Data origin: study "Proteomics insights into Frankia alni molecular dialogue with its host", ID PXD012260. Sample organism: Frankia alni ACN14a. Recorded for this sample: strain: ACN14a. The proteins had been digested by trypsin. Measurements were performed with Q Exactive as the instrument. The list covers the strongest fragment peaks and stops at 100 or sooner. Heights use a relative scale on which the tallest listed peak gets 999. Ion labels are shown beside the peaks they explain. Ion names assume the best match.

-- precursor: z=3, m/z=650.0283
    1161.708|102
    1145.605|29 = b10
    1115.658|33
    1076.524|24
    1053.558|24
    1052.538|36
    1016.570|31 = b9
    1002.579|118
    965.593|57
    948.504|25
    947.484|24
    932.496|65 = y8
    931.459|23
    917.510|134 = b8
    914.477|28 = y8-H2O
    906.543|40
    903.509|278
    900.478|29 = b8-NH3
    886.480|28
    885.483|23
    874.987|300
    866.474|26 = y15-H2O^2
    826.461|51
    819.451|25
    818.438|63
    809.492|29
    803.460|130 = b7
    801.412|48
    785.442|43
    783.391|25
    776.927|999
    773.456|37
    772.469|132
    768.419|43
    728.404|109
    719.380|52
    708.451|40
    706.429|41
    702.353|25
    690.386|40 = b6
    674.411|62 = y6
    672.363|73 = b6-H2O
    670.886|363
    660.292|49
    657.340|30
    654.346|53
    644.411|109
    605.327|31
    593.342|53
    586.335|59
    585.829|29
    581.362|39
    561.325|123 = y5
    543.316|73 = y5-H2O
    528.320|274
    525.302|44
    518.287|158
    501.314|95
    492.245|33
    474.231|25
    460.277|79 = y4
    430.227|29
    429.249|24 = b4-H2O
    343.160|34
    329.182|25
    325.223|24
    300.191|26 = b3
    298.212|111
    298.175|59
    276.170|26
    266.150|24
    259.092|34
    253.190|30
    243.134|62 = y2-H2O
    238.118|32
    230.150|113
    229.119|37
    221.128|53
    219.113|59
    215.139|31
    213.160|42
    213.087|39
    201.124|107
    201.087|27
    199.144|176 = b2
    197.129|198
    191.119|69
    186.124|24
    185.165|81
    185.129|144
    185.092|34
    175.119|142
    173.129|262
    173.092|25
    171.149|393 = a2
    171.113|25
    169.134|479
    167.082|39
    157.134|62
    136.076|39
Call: VVTFKDINVEELTKAEL
Certainty: high
Runners-up: none found
Mods: none | Error: +3.4 ppm | Share of listed intensity explained: 19% | Cleavages seen: 10 of 16 | Protein: Protein often found in Actinomycetes clustered with signal peptidase and/or RNaseHII (FRAAL5786, Q0RDP8) | Protein positions: 82-98 | Observed mass: 1947.063 Da | Residues whose order the peaks leave open: F4-D6, K14-L17